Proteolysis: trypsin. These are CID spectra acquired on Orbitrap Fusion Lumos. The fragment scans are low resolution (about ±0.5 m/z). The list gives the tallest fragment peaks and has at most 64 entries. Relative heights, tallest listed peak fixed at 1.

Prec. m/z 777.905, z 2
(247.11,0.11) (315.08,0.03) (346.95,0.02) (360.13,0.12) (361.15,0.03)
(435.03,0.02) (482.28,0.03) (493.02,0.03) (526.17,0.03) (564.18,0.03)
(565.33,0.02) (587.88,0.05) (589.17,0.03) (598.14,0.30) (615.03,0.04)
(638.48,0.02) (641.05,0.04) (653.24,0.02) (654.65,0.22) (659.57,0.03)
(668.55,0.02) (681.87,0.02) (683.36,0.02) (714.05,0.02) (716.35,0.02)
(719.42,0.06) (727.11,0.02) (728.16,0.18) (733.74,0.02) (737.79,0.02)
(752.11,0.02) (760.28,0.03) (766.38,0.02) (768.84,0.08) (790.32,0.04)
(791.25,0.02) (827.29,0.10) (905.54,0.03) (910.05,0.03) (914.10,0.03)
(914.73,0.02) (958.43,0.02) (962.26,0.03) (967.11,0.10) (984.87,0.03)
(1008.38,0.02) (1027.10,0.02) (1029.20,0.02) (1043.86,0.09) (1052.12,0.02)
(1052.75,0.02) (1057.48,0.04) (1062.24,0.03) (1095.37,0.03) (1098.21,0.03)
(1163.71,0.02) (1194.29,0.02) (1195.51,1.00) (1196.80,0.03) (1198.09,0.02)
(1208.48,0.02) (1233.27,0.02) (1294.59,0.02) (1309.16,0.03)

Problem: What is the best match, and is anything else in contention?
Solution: VFIPASLVSDSYEK
Conf.: 99%

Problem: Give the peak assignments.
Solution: {"247.11": "b(2)", "360.13": "b(3)", "361.15": "b(3) iso1", "526.17": "y(4)", "598.14": "y(11)++", "641.05": "y(5)", "654.65": "y(12)++", "728.16": "y(6)", "768.84": "parent-H2O++", "827.29": "y(7) or b(8)", "1195.51": "y(11)"}

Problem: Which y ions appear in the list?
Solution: y4, y5, y6, y11 and y12.

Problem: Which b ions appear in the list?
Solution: b2 and b3.

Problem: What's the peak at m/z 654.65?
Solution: m/z 654.65, ion y(12)++, the last 12 residues (IPASLVSDSYEK), charge 2+.

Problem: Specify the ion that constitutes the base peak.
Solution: m/z 1195.51, ion y(11), the last 11 residues (PASLVSDSYEK), charge 1+.